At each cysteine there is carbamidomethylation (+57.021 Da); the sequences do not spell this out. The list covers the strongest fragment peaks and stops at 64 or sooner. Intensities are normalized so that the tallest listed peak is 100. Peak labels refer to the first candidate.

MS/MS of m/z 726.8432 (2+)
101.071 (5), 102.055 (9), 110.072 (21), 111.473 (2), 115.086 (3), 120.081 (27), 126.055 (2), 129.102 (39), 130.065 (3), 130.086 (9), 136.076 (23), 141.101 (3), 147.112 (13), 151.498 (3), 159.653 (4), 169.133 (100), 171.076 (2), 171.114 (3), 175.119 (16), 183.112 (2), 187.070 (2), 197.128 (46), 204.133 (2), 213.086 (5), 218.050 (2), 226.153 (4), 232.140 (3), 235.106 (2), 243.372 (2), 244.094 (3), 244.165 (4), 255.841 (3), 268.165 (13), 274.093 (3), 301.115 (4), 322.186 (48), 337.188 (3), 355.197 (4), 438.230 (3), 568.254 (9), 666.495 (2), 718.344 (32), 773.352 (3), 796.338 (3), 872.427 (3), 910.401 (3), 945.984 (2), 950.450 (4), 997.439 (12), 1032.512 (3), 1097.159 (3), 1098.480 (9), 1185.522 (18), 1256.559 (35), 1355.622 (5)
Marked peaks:
120.081  imm(F)
169.133  a2
171.114  internal VA
175.119  y1
197.128  b2
268.165  b3
322.186  y2
337.188  b4-H2O
355.197  b4
438.230  b5-H2O
568.254  y4
910.401  y7
997.439  y8
1098.480  y9
1185.522  y10
1256.559  y11
1355.622  y12
Assignment: PVASTSNLDMDFR
Reliability: very high, 99%
Could also be: none
Chemical formula: C61H97N17O22S
Calculated mass: 1451.6715 Da
Cleavages seen: 9 of 12
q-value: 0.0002
Species: Homo sapiens
Measured neutral mass: 1451.672 Da
Order not fixed by the main ion series: N7-D9, M10-D11

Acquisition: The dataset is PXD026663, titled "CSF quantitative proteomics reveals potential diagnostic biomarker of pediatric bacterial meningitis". Sample organism: Homo sapiens. Sample details: material: cerebrospinal fluid. Proteins were cut into peptides with trypsin. The peptides were measured on Q Exactive. Fragments with a clear isotope pattern were recalculated as singly charged ions.